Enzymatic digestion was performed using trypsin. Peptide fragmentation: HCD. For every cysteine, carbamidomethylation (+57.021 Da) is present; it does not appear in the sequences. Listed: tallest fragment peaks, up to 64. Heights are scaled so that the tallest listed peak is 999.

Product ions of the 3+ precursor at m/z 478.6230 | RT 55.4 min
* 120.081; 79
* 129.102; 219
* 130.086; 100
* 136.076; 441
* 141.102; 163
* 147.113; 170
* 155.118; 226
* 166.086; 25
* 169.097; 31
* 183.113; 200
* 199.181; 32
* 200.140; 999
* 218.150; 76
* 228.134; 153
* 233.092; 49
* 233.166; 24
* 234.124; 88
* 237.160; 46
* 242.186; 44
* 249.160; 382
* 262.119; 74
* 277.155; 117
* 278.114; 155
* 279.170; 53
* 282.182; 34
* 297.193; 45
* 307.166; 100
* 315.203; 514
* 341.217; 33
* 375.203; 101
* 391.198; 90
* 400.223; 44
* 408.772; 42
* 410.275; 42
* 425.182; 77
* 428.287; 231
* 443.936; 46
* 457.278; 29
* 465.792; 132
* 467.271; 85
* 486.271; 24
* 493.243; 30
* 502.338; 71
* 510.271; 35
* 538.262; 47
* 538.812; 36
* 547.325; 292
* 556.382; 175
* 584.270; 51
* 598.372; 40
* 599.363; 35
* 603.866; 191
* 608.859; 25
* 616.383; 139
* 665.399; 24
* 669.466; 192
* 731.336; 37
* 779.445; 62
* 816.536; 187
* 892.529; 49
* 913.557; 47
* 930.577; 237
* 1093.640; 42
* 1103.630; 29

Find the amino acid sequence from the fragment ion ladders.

With a charge of 3+, the precursor at m/z 478.6230 amounts to 1432.847 Da as a neutral molecule.

The y-ion series, read from the C-terminus, with a start of 19.018 (water plus a proton):
y1 147.113: +128.095 = K
y2 218.150: +71.037 = A
y3 315.203: +97.053 = P
y4 428.287: +113.084 = L/I
y5 556.382: +128.095 = K
y6 669.466: +113.084 = L/I
y7 816.536: +147.070 = F
y8 930.577: +114.041 = N
y9 1093.640: +163.063 = Y
How far from the last y ion to MH+? 340.21 = a gap, left open

We read the b series from the N-terminus, starting from a proton (1.007):
b2 228.134: +227.127 = a gap that may be A + R, or L/I + N, or Q + V (this step gives no order)
b3 341.217: +113.083 = L/I

Reading, N- to C-terminus: [227.127]LYNFLKLPAK (unresolved stretches are given as masses). I and L are not distinguished.

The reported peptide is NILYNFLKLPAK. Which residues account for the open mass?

NI accounts for the 227.127 gap (calc. 227.127).
The peptide's calculated mass is 1432.844 Da.

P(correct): 99%
Labelled peaks: 200.140 (a2) | 315.203 (y3) | 136.076 (imm(Y)) | 249.160 (LY-CO internal) | 547.325 (y9(2+)) | 930.577 (y8) | 428.287 (y4) | 129.102 (y1-H2O) | 669.466 (y6) | 603.866 (y10(2+)) | 816.536 (y7) | 556.382 (y5) | 147.113 (y1) | 141.102 (PA-CO internal) | 278.114 (YN internal) | 228.134 (b2) | 465.792 (y8(2+)) | 277.155 (LY internal) | 375.203 (NFL internal) | 130.086 (y1-NH3) | 391.198 (LYN internal) | 234.124 (NF-CO internal) | 120.081 (imm(F)) | 425.182 (YNF internal) | 218.150 (y2) | 262.119 (NF internal) | 502.338 (FLKL internal) | 538.262 (LYNF internal) | 913.557 (y8-NH3) | 297.193 (y3-H2O) | 242.186 (LK internal) | 410.275 (y4-H2O) | 408.772 (y7(2+)) | 1093.640 (y9) | 538.812 (y9-NH3(2+)) | 282.182 (LPA internal) | 341.217 (b3) | 169.097 (PA internal) | 457.278 (y8-NH3(2+)) | 608.859 (b10(2+)) | 486.271 (b4-H2O)